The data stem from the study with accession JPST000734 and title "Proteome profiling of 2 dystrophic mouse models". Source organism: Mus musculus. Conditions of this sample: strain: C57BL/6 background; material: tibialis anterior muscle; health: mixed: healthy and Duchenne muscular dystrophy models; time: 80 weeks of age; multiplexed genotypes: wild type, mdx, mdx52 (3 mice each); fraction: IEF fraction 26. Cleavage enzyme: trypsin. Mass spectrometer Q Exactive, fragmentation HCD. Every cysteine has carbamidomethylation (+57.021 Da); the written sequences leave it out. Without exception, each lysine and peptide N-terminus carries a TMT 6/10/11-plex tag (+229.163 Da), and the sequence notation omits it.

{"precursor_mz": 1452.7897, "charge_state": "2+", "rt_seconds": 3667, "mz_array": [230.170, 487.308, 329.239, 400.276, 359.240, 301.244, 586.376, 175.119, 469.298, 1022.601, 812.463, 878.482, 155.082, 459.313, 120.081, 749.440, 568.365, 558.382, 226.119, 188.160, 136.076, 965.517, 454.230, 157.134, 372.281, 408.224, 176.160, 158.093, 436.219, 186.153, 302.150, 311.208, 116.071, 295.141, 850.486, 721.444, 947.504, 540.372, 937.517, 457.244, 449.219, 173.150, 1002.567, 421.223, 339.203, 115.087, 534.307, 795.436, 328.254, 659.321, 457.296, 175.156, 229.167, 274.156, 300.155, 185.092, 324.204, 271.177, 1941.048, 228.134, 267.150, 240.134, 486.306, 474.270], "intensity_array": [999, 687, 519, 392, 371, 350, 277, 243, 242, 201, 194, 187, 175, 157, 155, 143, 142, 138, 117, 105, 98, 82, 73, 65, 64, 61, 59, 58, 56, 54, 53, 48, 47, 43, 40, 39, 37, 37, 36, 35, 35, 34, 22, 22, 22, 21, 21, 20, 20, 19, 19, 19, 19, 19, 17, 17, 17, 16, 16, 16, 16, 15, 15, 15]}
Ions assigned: imm. F (120.081), imm. Y (136.076), internal PG (155.082), y1-NH3 (158.093), y1 (175.119), internal SP (185.092), internal PGA (226.119), internal LN (228.134), tag ion (230.170), y2-NH3 (271.177), internal ALD (300.155), a1 (301.244), internal PGF (302.150), b1 (329.239), internal IPGA (339.203), y3 (359.240), a2 (372.281), b2 (400.276), internal PGFF (449.219), internal NLEP (454.230), y4-NH3 (457.244), a3 (459.313), b3-H2O (469.298), y4 (474.270), b3 (487.308), a4 (558.382), b4-H2O (568.365), b4 (586.376), a5 (721.444), b5 (749.440), y8-NH3 (795.436), y8 (812.463), a6 (850.486), b6 (878.482), a7 (937.517), b7-H2O (947.504), b7 (965.517), y10 (1022.601)
Putative peptide: VASVYESPGFFLNLEPIPGALDALR 99%
Elemental formula: C133[13C]4H211N30[15N]O38
Calculated mass: 2903.5636 Da
Bonds covered: 12 of 24
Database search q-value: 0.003
Protein: 5'(3')-deoxyribonucleotidase, cytosolic type (Nt5c, Q9JM14)
Protein's organism: Mus musculus
Neutral mass: 2903.565 Da
Order not fixed by the main ion series: P8-E15, P16-I17, P18-L21, A23-L24